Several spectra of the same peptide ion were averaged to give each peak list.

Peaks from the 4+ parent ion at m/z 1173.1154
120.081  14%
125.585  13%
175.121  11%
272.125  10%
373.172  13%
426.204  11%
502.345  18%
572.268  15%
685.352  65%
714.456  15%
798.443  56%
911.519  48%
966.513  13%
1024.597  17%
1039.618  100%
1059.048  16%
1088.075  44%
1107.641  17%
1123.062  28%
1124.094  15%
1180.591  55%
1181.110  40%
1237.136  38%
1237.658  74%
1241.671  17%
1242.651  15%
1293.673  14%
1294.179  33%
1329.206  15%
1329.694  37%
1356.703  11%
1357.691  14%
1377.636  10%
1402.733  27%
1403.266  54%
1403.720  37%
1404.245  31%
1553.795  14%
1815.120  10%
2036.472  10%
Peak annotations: {"y(9)+": 1039.618, "y(23)++ M+1": 1237.658, "b(7)+": 685.352, "b(8)+": 798.443, "y(22)++": 1180.591, "b(9)+": 911.519, "y(22)++ M+1": 1181.110, "y(23)++": 1237.136, "y(25)++ M+1": 1329.694, "y(24)++ M+1": 1294.179, "y(21)++": 1123.062, "y(26)++": 1402.733, "b(10)+": 1024.597, "y(11)+": 1241.671, "b(11)-H2O+": 1107.641, "y(19)++": 1059.048, "b(6)+": 572.268, "y(6)+": 714.456, "y(25)++": 1329.206, "y(12)+ M+1": 1357.691, "y(24)++": 1293.673, "imm(F)": 120.081, "b(4)+": 373.172, "y(1)+": 175.121, "b(5)-H2O+": 426.204, "y(12)+": 1356.703, "b(3)+": 272.125, "b(40)-NH3++": 2036.472}
Best candidate: DGVTAQIIILTVSDASSDVFALIDAGADGYLLKDSDPEVLLEAIR (highly likely, 90%)
Modified residues: none
Elemental formula: C208H338N50O72
Calculated monoisotopic mass: 4688.4324 Da
Explained intensity: 75%
Bonds covered: 19 of 44
Residues the ladder does not order: D1-V3, A5-Q6, T11-V19, A25-G26, A27-K33, S35-D36, P37-V39, L40-I44

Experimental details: organism=Escherichia coli. Note that fragmentation was by HCD.